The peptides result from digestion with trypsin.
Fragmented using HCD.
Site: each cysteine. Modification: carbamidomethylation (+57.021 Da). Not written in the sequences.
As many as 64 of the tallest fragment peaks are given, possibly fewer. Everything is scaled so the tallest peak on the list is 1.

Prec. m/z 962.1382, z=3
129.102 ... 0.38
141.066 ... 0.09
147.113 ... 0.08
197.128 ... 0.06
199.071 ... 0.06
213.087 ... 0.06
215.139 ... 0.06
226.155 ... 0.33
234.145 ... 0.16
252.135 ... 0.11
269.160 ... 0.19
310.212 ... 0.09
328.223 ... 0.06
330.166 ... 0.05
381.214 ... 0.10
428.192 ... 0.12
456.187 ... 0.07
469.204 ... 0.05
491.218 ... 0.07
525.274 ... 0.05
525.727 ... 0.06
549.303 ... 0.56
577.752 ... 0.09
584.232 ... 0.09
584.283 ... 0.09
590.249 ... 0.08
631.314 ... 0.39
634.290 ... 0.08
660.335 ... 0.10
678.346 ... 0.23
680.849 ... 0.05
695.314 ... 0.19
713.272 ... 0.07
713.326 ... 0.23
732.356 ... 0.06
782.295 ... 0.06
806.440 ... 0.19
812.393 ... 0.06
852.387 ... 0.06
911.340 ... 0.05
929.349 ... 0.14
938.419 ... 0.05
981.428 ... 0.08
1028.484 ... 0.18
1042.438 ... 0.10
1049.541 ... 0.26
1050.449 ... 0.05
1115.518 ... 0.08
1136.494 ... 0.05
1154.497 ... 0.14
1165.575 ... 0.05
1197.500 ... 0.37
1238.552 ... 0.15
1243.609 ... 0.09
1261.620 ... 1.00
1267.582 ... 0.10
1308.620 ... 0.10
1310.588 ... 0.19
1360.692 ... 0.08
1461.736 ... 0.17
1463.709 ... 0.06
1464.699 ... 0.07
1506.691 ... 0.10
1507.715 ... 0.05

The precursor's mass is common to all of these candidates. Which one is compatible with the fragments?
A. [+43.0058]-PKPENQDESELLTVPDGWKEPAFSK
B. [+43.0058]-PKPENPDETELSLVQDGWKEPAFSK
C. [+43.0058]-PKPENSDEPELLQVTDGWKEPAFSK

A, namely [+43.0058]-PKPENQDESELLTVPDGWKEPAFSK. Number of matched b and y ions: 22 for A, 11 for B and 11 for C.

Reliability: secure, 99%
Annotation: 129.10: y_1-H2O | 141.07: b_1 | 147.11: y_1 | 197.13: int VP | 213.09: int PD | 215.14: int LT | 226.16: int KP | 234.15: y_2 | 252.14: b_2-NH3 | 269.16: b_2 | 310.21: int LLT-H2O | 328.22: int LLT | 330.17: int SEL | 381.21: y_3 | 456.19: int PDGW | 469.20: int PENQ | 491.22: b_8++ | 525.27: y_9++ | 525.73: b_9-H2O++ | 549.30: y_5 | 584.23: int PENQD | 584.28: int PDGWK | 590.25: b_10-H2O++ | 631.31: y_11++ | 660.34: y_6-H2O | 678.35: y_6 | 680.85: y_12++ | 713.27: int PENQDE | 713.33: int PDGWKE | 806.44: y_7 | 812.39: b_14++ | 852.39: b_7 | 981.43: b_8 | 1049.54: y_9 | 1050.45: b_9-H2O | 1197.50: b_10 | 1243.61: y_11-H2O | 1261.62: y_11 | 1308.62: y_23++ | 1310.59: b_11 | 1360.69: y_12 | 1461.74: y_13